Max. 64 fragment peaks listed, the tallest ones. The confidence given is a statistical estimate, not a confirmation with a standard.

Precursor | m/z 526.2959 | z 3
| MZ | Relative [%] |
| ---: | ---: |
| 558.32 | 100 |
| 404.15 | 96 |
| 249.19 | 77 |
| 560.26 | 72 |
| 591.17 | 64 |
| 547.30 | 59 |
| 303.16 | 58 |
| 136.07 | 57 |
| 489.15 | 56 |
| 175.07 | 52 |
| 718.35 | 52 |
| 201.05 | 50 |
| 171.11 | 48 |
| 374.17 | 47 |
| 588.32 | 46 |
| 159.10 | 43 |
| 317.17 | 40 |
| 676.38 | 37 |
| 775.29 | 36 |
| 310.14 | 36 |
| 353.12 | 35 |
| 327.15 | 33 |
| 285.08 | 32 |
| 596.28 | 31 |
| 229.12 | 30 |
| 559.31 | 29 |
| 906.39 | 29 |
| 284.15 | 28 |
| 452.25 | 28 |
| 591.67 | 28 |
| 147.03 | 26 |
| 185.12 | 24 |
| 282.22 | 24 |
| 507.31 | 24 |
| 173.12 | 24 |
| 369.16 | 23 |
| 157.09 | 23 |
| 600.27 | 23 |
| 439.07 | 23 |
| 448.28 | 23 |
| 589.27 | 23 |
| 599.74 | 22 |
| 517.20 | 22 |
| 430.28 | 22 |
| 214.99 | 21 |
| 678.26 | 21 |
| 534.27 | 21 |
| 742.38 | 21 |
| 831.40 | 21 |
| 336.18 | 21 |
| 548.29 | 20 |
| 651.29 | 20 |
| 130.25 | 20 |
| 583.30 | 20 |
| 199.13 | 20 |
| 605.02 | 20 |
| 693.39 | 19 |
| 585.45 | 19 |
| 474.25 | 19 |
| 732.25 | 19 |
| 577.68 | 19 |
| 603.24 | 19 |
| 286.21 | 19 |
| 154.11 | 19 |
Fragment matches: 136.07 = immonium Y, 147.03 = y1, 159.10 = y3++, 249.19 = a2, 317.17 = y3, 374.17 = b3, 430.28 = y4, 558.32 = y6 or b5, 906.39 = y10
Likeliest peptide: YIPPSIGSGFGALGLK
Chance of being right: 0.99
Elemental formula: C75H117N17O20
Calculated mass: 1575.8661 Da
Organism: Trichodesmium erythraeum
Order taken from the database: Y1-P3, P4-I6, G7-A12, G14-L15

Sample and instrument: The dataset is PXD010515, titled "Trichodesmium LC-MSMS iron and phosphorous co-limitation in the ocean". In terms of species, the sample is from Trichodesmium erythraeum IMS101. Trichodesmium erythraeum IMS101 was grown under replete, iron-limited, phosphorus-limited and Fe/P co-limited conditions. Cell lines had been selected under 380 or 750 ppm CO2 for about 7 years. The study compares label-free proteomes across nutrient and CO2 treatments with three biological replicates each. Sample details: strain: IMS101. The protein sample was treated with trypsin for digestion. Acquisition was done on Orbitrap Fusion. Fragment masses are of low resolution, good to about 0.5 m/z.